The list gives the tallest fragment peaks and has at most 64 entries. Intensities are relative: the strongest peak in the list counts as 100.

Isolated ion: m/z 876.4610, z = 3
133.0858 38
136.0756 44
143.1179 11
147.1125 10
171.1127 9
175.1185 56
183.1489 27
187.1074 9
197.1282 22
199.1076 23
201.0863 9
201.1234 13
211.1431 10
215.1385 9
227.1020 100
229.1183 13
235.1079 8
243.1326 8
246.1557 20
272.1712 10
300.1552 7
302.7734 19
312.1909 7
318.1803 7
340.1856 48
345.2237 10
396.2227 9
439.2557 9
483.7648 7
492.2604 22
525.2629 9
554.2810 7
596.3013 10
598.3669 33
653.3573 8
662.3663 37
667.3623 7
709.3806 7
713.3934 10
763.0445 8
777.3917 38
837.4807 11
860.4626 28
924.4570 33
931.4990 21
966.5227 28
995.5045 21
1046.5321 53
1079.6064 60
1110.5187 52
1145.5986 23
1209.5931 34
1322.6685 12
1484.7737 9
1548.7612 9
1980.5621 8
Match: IEKPQAVEALPEIVDAFDGIM[Oxidation]VAR
Reliability: confident, 99%
Competing matches: nothing close
Modified residues: oxidation on M21
Precursor error: -2.5 ppm
Intensity explained: 77%
Precursor neutral mass: 2626.361 Da
Order taken from the database: I1-E2, K3-A9, P11-E12, G19-I20
Assigned peaks:
227.1020,int. PE
1079.6064,b10
175.1185,y1
1110.5187,y10
340.1856,int. LPE
777.3917,y7
662.3663,y6
1209.5931,y11
924.4570,y8
598.3669,y6-64
860.4626,y8-64
966.5227,b9
183.1489,int. LP-28
199.1076,int. PE-28
1145.5986,y11-64
492.2604,y4
931.4990,y9-64
995.5045,y9
246.1557,y2
229.1183,int. VE
201.1234,int. VE-28
1322.6685,y12
143.1179,int. AV-28
211.1431,int. LP
345.2237,y3
596.3013,y11-18^2
713.3934,y7-64
215.1385,a2
439.2557,int. PEIV
1548.7612,y14
525.2629,int. PQAVE
171.1127,int. AV
396.2227,int. PQAV
1484.7737,y14-64
201.0863,int. EA
243.1326,b2
653.3573,b12^2
483.7648,b9^2
554.2810,int. PEIVD
300.1552,int. AVE

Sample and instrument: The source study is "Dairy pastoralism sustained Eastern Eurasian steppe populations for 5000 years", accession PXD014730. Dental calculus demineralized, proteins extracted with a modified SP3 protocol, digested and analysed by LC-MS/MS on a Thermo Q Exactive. Proteolytic enzyme: trypsin. MS used: Q Exactive.